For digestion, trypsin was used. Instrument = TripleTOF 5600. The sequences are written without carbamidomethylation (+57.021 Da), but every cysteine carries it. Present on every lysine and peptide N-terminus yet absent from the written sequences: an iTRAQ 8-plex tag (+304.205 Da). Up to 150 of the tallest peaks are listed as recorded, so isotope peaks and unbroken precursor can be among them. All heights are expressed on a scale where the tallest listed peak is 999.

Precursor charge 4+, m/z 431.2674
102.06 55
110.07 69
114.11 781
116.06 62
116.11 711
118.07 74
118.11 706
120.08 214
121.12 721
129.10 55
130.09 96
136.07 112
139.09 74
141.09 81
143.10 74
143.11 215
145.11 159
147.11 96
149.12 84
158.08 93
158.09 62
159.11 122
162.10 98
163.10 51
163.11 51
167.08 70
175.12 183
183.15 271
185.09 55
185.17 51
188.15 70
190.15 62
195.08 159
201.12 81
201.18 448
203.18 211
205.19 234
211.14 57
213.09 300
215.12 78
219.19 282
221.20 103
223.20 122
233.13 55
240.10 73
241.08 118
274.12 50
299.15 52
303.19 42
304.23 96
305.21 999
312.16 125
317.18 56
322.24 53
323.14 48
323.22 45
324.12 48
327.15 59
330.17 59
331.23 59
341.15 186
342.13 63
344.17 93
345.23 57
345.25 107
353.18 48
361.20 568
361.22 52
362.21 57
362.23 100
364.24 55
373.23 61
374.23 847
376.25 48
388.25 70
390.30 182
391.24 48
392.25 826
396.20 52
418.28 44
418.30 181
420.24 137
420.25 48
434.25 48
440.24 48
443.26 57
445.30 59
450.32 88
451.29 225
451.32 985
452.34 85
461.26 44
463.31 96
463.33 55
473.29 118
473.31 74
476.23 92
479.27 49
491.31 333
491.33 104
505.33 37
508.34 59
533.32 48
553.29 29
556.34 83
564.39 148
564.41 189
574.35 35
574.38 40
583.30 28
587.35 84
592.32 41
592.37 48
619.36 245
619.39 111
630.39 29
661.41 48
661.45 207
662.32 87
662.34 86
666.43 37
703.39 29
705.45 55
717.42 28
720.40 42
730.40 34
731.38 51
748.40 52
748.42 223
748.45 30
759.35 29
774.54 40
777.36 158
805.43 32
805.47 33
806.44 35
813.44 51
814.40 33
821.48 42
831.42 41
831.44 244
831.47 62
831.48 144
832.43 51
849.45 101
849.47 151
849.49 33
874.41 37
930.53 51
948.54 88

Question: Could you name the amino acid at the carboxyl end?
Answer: Lysine (K)

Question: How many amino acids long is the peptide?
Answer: Its length is 10 residues.

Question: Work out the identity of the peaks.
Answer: y1 +K at 451.32, y2 +I at 564.41, y3 +P at 661.45, y3++ at 331.23, y4 +L at 774.54, b1 +S at 392.25, b2 +V at 491.31, b3 +Q at 619.36, b4 +E at 748.42, b5 +T at 849.47, b6 +V at 948.54, b2-H2O at 473.31, b4-H2O at 730.40, b4-NH3 at 731.38, b5-H2O at 831.44, b5-NH3 at 832.43, b6-H2O at 930.53, a1 at 364.24, a2 at 463.31, int ETV-H2O at 312.16, int ETV at 330.17, reporter ion at 114.11, reporter ion at 116.11, reporter ion at 118.11, reporter ion at 121.12

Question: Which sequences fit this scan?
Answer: SVQETVLPIK, 0.99

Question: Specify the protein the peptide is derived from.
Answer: Methyl-CpG-binding protein 2 (MECP2, A0ABI7VSL7), residues 307 to 316.

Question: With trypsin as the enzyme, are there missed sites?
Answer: No missed cleavages.